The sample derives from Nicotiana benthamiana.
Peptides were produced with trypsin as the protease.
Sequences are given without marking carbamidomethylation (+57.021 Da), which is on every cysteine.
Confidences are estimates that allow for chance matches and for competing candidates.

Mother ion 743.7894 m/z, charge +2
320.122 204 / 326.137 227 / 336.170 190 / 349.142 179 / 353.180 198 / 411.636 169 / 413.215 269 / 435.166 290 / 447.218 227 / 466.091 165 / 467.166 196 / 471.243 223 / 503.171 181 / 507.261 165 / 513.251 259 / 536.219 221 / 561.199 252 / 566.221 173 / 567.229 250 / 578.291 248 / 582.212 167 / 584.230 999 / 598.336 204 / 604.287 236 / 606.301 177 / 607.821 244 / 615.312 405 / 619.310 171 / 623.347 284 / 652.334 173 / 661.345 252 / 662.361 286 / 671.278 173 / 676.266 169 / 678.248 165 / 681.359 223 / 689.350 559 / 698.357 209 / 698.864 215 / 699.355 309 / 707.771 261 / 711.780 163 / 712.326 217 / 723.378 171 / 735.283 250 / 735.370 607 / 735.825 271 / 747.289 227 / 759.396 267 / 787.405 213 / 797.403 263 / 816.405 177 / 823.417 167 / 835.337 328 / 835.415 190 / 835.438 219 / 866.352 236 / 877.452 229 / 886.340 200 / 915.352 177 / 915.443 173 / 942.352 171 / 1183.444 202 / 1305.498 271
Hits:
  GSYGSGGSSYGSGGGSY	0.75
  anything else	0.25
Matched peaks:
320.122 204 <?> / 326.137 227 <y3> / 336.170 190 <?> / 349.142 179 <?> / 353.180 198 <?> / 411.636 169 <?> / 413.215 269 <?> / 435.166 290 <?> / 447.218 227 <?> / 466.091 165 <?> / 467.166 196 <?> / 471.243 223 <?> / 503.171 181 <?> / 507.261 165 <?> / 513.251 259 <?> / 536.219 221 <?> / 561.199 252 <?> / 566.221 173 <b7> / 567.229 250 <?> / 578.291 248 <?> / 582.212 167 <?> / 584.230 999 <y7> / 598.336 204 <?> / 604.287 236 <?> / 606.301 177 <?> / 607.821 244 <?> / 615.312 405 <?> / 619.310 171 <?> / 623.347 284 <?> / 652.334 173 <?> / 661.345 252 <?> / 662.361 286 <?> / 671.278 173 <?> / 676.266 169 <?> / 678.248 165 <?> / 681.359 223 <?> / 689.350 559 <?> / 698.357 209 <?> / 698.864 215 <?> / 699.355 309 <?> / 707.771 261 <?> / 711.780 163 <?> / 712.326 217 <?> / 723.378 171 <?> / 735.283 250 <p-NH3(2+)> / 735.370 607 <?> / 735.825 271 <?> / 747.289 227 <y8> / 759.396 267 <?> / 787.405 213 <?> / 797.403 263 <?> / 816.405 177 <?> / 823.417 167 <?> / 835.337 328 <?> / 835.415 190 <?> / 835.438 219 <?> / 866.352 236 <?> / 877.452 229 <?> / 886.340 200 <?> / 915.352 177 <?> / 915.443 173 <?> / 942.352 171 <b11-H2O> / 1183.444 202 <?> / 1305.498 271 <b16>